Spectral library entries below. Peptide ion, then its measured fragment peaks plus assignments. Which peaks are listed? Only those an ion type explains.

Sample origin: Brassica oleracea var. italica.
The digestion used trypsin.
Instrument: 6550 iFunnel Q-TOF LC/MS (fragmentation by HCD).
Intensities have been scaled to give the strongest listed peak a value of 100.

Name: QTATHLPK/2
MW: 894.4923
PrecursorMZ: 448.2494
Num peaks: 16
70.066 100 immonium P
84.043 21 immonium Q-NH3
84.081 49 immonium K-NH3
86.093 26 immonium L/I
101.069 18 a1
110.070 10 immonium H
147.111 24 y1
230.110 12 b2
244.163 70 y2
357.247 14 y3
384.227 10 y7^2
439.244 63 parent-H2O^2
439.738 94 parent-NH3^2
522.218 10 b5-NH3
635.308 17 b6-NH3
666.384 10 y6
How sure: 0.95

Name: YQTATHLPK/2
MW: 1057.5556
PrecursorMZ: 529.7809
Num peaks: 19
70.064 6 immonium P
84.081 6 immonium K-NH3
86.096 3 immonium L/I
110.071 15 immonium H
129.102 5 y1-H2O
136.075 100 immonium Y
147.112 7 y1
226.154 5 y2-H2O
244.165 24 y2
264.132 4 a2
275.103 13 b2-NH3
292.128 16 b2
357.248 3 y3
411.198 3 internal-TATH
423.235 2 internal-ATHL
439.742 8 y8-NH3^2
521.270 5 parent-NH3^2
666.385 3 y6
767.440 16 y7
How sure: 0.99